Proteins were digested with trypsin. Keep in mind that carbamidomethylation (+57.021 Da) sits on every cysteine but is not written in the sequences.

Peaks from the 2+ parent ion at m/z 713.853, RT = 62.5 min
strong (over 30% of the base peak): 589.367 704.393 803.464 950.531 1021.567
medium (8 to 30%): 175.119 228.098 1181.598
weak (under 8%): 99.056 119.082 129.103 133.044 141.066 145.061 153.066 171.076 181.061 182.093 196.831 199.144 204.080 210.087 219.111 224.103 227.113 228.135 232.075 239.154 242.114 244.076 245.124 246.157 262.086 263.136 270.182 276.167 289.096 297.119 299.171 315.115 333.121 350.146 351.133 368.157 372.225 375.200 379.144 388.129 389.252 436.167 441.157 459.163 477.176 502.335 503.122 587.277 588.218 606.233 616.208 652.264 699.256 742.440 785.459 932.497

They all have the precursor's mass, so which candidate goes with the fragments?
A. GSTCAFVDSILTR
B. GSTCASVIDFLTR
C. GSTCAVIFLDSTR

A - GSTCAFVDSILTR.

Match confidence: 99%
Assignments: {"133.044": "immonium C(cam)", "145.061": "b2", "175.119": "y1", "204.080": "internal CA-CO", "219.111": "internal AF", "228.098": "b3-H2O", "232.075": "internal CA", "244.076": "internal TC-H2O", "262.086": "internal TC", "276.167": "y2", "315.115": "internal TCA-H2O", "333.121": "internal TCA", "372.225": "y3-NH3", "379.144": "internal CAF", "388.129": "b4-H2O", "389.252": "y3", "459.163": "b5-H2O", "477.176": "b5", "502.335": "y4", "589.367": "y5", "606.233": "b6-H2O", "704.393": "y6", "785.459": "y7-H2O", "803.464": "y7", "950.531": "y8", "1021.567": "y9", "1181.598": "y10"}